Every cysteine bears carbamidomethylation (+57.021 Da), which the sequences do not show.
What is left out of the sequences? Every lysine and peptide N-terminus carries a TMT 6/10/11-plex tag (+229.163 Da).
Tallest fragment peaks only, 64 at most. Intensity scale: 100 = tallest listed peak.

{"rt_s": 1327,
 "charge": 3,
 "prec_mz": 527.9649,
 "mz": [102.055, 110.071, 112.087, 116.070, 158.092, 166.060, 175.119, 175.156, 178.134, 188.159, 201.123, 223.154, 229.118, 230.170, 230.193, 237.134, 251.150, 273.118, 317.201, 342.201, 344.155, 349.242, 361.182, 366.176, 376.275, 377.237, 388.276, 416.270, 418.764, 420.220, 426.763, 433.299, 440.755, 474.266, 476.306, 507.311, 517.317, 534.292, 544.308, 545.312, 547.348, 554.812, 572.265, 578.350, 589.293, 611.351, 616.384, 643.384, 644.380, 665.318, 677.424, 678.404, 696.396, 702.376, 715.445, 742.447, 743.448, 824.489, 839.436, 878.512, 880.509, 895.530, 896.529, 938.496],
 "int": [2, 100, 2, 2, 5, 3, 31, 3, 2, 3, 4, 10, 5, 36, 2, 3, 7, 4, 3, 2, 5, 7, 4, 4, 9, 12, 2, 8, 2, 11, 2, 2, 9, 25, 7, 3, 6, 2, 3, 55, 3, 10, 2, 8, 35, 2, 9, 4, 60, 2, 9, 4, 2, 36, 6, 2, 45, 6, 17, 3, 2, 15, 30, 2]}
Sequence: SVEVVHIDIADR
How sure: 99%
Calculated monoisotopic mass: 1580.8725 Da
Share of listed intensity explained: 78%
Backbone bonds with an ion: 10 of 11
Measured neutral mass: 1580.873 Da
Peak assignments:
  175.119 y1 +R
  361.182 y3 +AD
  474.266 y4 +I
  589.293 y5 +D
  702.376 y6 +I
  839.436 y7 +H
  420.220 y7²⁺
  938.496 y8 +V
  317.201 b1 +S
  416.270 b2 +V
  545.312 b3 +E
  644.380 b4 +V
  743.448 b5 +V
  880.509 b6 +H
  440.755 b6²⁺
  554.812 b8²⁺ +ID
  611.351 b9²⁺ +I
  158.092 y1-NH3
  273.118 y2-NH3
  344.155 y3-NH3
  572.265 y5-NH3
  388.276 a2
  517.317 a3
  616.384 a4
  201.123 internal-VE-CO
  223.154 internal-HI-CO
  229.118 internal-VE
  237.134 internal-VH
  251.150 internal-HI
  342.201 internal-IDI
  366.176 internal-HID
  102.055 imm(E)
  110.071 imm(H)
  112.087 imm(R-NH3)
  230.170 cleaved tag

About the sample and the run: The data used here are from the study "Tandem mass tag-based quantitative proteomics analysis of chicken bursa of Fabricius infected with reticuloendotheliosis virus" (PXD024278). Sample from Gallus gallus. Recorded for this sample: strain: specific-pathogen-free chicken; material: bursa of Fabricius; fraction: 5. Cleavage enzyme: trypsin. Fragmentation: HCD; instrument: Q Exactive Plus.